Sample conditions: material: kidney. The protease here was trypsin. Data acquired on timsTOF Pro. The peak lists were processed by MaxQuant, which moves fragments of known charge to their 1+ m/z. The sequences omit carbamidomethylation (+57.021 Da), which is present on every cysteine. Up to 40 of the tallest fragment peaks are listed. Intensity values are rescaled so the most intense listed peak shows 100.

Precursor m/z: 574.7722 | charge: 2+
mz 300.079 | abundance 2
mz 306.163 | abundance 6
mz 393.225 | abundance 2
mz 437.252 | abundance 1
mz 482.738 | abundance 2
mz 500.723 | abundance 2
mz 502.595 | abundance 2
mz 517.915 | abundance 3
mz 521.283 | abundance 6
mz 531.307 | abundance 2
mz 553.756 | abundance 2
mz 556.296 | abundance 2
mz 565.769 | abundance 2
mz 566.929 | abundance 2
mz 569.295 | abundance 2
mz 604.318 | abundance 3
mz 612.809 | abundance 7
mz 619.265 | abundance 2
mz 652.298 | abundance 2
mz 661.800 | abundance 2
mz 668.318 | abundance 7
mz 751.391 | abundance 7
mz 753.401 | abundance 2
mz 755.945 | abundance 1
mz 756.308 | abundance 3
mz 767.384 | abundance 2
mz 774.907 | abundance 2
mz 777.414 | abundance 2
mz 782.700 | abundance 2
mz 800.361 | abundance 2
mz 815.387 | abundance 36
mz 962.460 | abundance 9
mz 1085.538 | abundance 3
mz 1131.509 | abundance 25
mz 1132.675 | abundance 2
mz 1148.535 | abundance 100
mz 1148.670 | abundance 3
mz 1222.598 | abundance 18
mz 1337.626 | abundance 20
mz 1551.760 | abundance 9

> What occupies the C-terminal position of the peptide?
R = arginine.

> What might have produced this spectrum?
WFFM(ox)GAAFR
Reliability: firm, 99%

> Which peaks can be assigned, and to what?
m/z 306.163: a2
m/z 393.225: y3
m/z 521.283: y5
m/z 565.769: p-18^2
m/z 604.318: y6-64
m/z 668.318: y6
m/z 751.391: y7-64
m/z 815.387: y7
m/z 962.460: y8
m/z 1148.535: p

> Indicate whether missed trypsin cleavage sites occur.
None present.

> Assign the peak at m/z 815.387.
mz=815.387; ion=y7; description=the last 7 residues (FMGAAFR), charge 1+